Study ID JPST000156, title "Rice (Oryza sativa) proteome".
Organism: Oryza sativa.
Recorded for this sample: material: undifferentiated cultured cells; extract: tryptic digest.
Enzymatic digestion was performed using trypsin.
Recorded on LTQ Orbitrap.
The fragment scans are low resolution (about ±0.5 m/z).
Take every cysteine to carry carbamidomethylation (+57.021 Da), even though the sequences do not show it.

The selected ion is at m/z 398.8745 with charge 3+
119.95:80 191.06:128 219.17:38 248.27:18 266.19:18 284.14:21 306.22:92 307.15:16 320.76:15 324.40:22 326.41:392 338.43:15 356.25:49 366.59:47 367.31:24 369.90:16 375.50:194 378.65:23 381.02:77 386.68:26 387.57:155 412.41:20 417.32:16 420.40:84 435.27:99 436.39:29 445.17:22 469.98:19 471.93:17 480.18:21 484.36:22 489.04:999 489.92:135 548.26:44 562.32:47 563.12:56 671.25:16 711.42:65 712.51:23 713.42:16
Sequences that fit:
  AFHKYLEMR (99%)
Theoretical neutral mass: 1193.6015 Da
Precursor mass error: +0.1 ppm
Matched intensity: 72%
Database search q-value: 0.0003
Peak identities:
m/z 306.22: y2
m/z 435.27: y3
m/z 548.26: y4
m/z 711.42: y5
m/z 420.40: y6^2+
m/z 489.04: y7^2+
m/z 326.41: y7^3+
m/z 562.32: y8^2+
m/z 375.50: y8^3+
m/z 219.17: b2
m/z 484.36: b4
m/z 324.40: b5^2+
m/z 191.06: a2
m/z 119.95: F immonium
m/z 712.51: y5 isotope